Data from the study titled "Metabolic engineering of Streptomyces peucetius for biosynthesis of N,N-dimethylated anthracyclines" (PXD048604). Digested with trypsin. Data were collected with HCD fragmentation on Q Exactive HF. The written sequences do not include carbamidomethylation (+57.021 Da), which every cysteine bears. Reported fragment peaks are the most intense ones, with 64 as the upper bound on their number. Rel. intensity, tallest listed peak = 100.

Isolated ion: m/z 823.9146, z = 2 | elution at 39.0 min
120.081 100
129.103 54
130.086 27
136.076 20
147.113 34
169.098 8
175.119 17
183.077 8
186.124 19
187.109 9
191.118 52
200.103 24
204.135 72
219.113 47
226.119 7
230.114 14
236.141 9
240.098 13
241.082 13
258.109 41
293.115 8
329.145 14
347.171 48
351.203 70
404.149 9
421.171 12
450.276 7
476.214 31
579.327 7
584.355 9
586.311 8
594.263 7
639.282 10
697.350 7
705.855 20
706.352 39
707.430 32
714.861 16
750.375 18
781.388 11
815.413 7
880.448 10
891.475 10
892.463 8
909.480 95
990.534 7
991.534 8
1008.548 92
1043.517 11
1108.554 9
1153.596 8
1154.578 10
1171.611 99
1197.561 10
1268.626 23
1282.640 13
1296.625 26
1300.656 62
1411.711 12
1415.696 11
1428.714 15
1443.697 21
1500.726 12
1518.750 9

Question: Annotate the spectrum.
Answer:
147.113 y1 +K
204.135 y2 +G
351.203 y3 +F
450.276 y4 +V
909.480 y8
1008.548 y9 +V
1171.611 y10 +Y
586.311 y10++
1300.656 y11 +E
1428.714 y12 +Q
714.861 y12++
750.375 y13++ +A
219.113 b2 +FA
347.171 b3 +Q
476.214 b4 +E
639.282 b5 +Y
1197.561 b10
1296.625 b11 +V
1443.697 b12 +F
1500.726 b13 +G
129.103 y1-H2O
130.086 y1-NH3
186.124 y2-H2O
187.109 y2-NH3
891.475 y8-H2O
990.534 y9-H2O
1153.596 y10-H2O
1154.578 y10-NH3
1282.640 y11-H2O
705.855 y12-H2O++
706.352 y12-NH3++
191.118 a2
1268.626 a11
1415.696 a12
200.103 internal AQ
230.114 internal QE-CO
240.098 internal QE-H2O
258.109 internal QE
293.115 internal EY
329.145 internal AQE
421.171 internal QEY
120.081 imm F
136.076 imm Y
991.534 y9-H2O isotope

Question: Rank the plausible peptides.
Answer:
1. FAQEYVSDRTVFGK 0.99